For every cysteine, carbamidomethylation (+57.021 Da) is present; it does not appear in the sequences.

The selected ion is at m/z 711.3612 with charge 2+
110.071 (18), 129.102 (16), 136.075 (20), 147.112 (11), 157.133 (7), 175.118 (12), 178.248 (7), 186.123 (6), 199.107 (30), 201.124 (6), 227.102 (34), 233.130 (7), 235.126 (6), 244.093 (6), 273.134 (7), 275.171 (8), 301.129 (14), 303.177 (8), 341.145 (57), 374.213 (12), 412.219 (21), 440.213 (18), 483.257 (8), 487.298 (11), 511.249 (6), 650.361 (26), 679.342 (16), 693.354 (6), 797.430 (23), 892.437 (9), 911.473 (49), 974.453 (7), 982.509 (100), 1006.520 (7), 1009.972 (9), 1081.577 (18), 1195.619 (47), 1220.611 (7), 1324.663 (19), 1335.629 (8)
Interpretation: PENVANFYIAQR
Confidence: almost certain, 99%
Modified residues: none; Share of listed intensity explained: 74%; Cleavages seen: 11 of 11; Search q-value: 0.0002; Precursor neutral mass: 1420.708 Da
Ion assignments: 175.118: y1 +R | 303.177: y2 +Q | 374.213: y3 +A | 487.298: y4 +I | 650.361: y5 +Y | 797.430: y6 +F | 911.473: y7 +N | 982.509: y8 +A | 1081.577: y9 +V | 1195.619: y10 +N | 1324.663: y11 +E | 227.102: b2 +PE | 341.145: b3 +N | 440.213: b4 +V | 511.249: b5 +A | 199.107: a2 | 412.219: a4 | 483.257: a5 | 244.093: internal-EN | 136.075: Imm-Y

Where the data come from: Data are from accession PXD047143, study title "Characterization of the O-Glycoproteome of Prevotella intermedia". organism=Prevotella intermedia ATCC 25611 = DSM 20706. Experimental condition: strain: ATCC 25611. Cleaved with trypsin. The spectra were recorded on Orbitrap Fusion Lumos.